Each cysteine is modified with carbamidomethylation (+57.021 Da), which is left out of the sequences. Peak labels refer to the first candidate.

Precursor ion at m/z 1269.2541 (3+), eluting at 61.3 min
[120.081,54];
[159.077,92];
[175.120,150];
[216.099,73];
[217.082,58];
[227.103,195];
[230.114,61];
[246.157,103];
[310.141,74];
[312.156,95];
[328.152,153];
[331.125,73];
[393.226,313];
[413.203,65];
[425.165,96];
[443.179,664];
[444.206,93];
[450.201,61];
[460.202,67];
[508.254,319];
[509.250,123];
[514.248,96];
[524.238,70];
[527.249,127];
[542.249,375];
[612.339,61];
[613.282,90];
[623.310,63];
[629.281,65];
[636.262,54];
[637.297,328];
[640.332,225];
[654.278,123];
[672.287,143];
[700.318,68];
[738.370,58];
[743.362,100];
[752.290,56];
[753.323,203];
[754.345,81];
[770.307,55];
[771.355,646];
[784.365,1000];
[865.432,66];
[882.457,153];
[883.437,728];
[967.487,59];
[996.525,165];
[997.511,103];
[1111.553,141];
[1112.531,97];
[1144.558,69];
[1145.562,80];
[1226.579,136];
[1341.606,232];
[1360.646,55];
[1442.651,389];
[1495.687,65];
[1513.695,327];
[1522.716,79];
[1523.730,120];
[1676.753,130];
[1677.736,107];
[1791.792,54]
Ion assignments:
ion	m/z
y1 +R	175.120
y2 +A	246.157
y3 +F	393.226
y4 +D	508.254
y5 +E	637.297
y6 +F	784.365
y7 +V	883.437
y8 +I	996.525
y9 +D	1111.553
y10 +D	1226.579
y11 +D	1341.606
y12 +T	1442.651
y13 +A	1513.695
y14 +Y	1676.753
b2 +SA	159.077
b3 +A	230.114
b7	672.287
b8 +V	771.355
b10 +PV	967.487
y7-H2O	865.432
y13-H2O	1495.687
b7-H2O	654.278
a8	743.362
TN internal	216.099
TD internal	217.082
PE internal	227.103
PET-H2O internal	310.141
DVP internal	312.156
PET internal	328.152
DTN internal	331.125
TDVP internal	413.203
PETD internal	443.179
TNYA internal	450.201
PVDTN internal	527.249
PETDV internal	542.249
PVDTNL internal	640.332
immonium F	120.081
Top hit: SAAPETDVPVDTNLIEFDTNYATDDDIVFEDFAR
Posterior probability: 99%
Alternatives: none close
Modifications: none; Elemental formula: C167H245N39O63; Mass error: +6.3 ppm; Explained intensity: 78%; Cleavages seen: 19 of 33; Observed mass: 3804.740 Da

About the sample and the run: Source species: Homo sapiens. The technique used to fragment the peptides was HCD.